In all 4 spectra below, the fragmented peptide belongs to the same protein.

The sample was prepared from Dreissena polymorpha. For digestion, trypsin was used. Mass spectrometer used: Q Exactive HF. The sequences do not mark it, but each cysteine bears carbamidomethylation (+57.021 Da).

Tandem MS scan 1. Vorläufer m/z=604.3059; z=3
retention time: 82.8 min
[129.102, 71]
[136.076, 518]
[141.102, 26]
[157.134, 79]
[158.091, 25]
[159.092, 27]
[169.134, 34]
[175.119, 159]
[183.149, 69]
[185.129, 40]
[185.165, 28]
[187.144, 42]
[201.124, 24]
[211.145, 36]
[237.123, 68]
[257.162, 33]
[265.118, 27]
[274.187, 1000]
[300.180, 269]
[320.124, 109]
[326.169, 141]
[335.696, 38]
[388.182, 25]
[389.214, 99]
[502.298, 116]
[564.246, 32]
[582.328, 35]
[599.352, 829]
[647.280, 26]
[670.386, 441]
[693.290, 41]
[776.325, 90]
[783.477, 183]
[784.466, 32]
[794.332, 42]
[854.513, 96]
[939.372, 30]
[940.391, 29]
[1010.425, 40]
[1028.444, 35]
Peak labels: y2 at 274.187 | y5 at 599.352 | immonium Y at 136.076 | y6 at 670.386 | y5++ at 300.180 | y7 at 783.477 | y1 at 175.119 | int. PID at 326.169 | y4 at 502.298 | b3 at 320.124 | y3 at 389.214 | y8 at 854.513 | b7-H2O at 776.325 | int. AI-CO at 157.134 | int. PI-CO at 183.149 | int. TY-CO at 237.123 | b7 at 794.332 | b6 at 693.290 | int. AI at 185.129 | b9-H2O at 1010.425 | y6++ at 335.696 | int. PI at 211.145 | b9 at 1028.444 | y5-NH3 at 582.328 | y2-NH3 at 257.162 | b5 at 564.246 | int. TY at 265.118 | y1-NH3 at 158.091
Candidate: FGDMLETYAIAPIDVR [firm]

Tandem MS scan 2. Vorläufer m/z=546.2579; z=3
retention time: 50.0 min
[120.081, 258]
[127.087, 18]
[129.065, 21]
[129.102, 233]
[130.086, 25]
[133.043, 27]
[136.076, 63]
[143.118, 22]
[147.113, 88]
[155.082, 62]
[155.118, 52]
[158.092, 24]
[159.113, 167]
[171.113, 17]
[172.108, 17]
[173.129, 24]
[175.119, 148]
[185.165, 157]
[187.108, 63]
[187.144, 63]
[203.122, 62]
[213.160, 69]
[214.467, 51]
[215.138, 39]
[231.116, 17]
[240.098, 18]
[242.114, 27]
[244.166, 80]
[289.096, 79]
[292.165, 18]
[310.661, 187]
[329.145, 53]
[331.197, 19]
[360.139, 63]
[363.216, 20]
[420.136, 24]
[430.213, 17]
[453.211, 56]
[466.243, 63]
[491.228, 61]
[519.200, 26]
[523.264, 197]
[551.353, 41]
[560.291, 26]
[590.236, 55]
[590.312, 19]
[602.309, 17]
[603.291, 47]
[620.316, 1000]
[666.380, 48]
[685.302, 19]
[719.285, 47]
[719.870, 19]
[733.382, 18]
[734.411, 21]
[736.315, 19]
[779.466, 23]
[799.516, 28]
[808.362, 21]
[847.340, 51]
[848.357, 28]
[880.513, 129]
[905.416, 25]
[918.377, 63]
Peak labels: y6 at 620.316 | immonium F at 120.081 | y5 at 523.264 | y6++ at 310.661 | y1 at 175.119 | int. CQ at 289.096 | b8 at 918.377 | y4 at 466.243 | int. PG at 155.082 | a2 at 203.122 | b5 at 590.236 | int. QAE at 329.145 | b7 at 847.340 | y6-NH3 at 603.291 | b6 at 719.285 | immonium C(cam) at 133.043 | int. PGS at 242.114 | b4 at 519.200 | y1-NH3 at 158.092 | int. MCQ at 420.136 | int. AV-CO at 143.118 | int. PG-CO at 127.087 | b2 at 231.116 | int. AV at 171.113 | y6-H2O at 602.309
Candidate: VMCQAEQAVPGSFGR [firm]

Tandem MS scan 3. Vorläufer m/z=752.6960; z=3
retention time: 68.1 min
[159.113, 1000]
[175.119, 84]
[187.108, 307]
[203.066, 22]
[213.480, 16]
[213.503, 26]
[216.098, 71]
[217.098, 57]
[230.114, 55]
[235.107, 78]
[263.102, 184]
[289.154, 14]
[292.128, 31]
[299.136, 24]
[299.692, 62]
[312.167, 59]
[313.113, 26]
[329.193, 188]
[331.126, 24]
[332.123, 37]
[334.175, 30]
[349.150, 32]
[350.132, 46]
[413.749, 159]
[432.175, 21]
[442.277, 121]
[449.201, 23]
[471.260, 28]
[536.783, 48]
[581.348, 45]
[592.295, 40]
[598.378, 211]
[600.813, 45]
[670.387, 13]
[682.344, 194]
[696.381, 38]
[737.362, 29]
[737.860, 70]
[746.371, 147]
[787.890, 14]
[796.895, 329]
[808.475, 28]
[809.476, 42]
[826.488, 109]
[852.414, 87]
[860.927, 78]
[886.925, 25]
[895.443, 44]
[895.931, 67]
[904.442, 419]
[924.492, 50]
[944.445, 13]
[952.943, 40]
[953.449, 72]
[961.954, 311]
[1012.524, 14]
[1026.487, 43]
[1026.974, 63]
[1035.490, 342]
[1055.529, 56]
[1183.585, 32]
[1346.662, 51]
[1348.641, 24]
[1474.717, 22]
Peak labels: a2 at 159.113 | y15++ at 904.442 | y17++ at 1035.490 | y13++ at 796.895 | y16++ at 961.954 | b2 at 187.108 | y5 at 598.378 | y11++ at 682.344 | y3 at 329.193 | int. FD at 263.102 | y7++ at 413.749 | y12++ at 746.371 | y4 at 442.277 | y7 at 826.488 | y14-NH3++ at 852.414 | y1 at 175.119 | int. FD-CO at 235.107 | y14++ at 860.927 | y16-NH3++ at 953.449 | int. SQ at 216.098 | y12-NH3++ at 737.860 | y15-NH3++ at 895.931 | y17-NH3++ at 1026.974 | y5++ at 299.692 | y3-NH3 at 312.167 | y9-NH3 at 1055.529 | int. QT at 230.114 | y11-NH3 at 1346.662 | y8-NH3 at 924.492 | y9++ at 536.783 | int. FDS at 350.132 | y5-NH3 at 581.348 | y10++ at 600.813 | y15-H2O++ at 895.443 | y17-H2O++ at 1026.487 | y16-H2O++ at 952.943 | y10-NH3++ at 592.295 | y6-NH3 at 696.381 | int. FDS-H2O at 332.123 | y10-NH3 at 1183.585 | int. QY at 292.128 | b3 at 334.175 | y12-H2O++ at 737.362 | y8++ at 471.260 | y7-H2O at 808.475 | int. DSQ-H2O at 313.113 | int. DSQ at 331.126 | b4 at 449.201 | y12-NH3 at 1474.717 | int. DS at 203.066 | int. DSQT at 432.175 | y13-H2O++ at 787.890
Candidate: SVFDSQTQYQMDIDRLPGR [firm]

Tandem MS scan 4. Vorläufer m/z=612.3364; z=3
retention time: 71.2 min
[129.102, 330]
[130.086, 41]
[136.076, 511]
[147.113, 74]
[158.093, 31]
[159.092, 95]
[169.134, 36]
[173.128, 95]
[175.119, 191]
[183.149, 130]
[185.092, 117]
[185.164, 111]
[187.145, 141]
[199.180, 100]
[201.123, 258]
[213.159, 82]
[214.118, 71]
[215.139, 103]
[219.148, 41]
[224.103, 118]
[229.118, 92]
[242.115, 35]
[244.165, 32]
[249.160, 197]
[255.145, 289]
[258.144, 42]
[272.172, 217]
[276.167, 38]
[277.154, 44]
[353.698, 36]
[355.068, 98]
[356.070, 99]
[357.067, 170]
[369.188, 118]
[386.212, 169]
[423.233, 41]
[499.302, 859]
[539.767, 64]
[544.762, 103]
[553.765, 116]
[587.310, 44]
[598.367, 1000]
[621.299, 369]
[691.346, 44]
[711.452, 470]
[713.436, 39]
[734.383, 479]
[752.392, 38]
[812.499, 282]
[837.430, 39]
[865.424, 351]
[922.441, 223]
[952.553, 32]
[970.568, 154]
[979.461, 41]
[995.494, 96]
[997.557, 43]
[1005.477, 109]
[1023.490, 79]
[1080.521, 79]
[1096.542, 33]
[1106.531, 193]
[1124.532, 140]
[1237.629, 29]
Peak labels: y5 at 598.367 | y4 at 499.302 | immonium Y at 136.076 | b6 at 734.383 | y6 at 711.452 | b5 at 621.299 | b7 at 865.424 | y2-NH3 at 255.145 | y7 at 812.499 | int. DL-CO at 201.123 | b8 at 922.441 | y2 at 272.172 | b10-H2O at 1106.531 | y1 at 175.119 | y3 at 386.212 | y9 at 970.568 | int. TL-CO at 187.145 | b10 at 1124.532 | y3-NH3 at 369.188 | b10-H2O++ at 553.765 | int. LV-CO at 185.164 | b9-H2O at 1005.477 | int. TL at 215.139 | a9 at 995.494 | int. DL at 229.118 | int. LV at 213.159 | b9 at 1023.490 | a7 at 837.430 | a10 at 1096.542 | y9-H2O at 952.553 | y1-NH3 at 158.093 | b11 at 1237.629
Candidate: SVRYDLMGTTLVINPR [good]

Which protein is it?
NTR domain-containing protein (DPMN_172131, A0A9D4E2J1).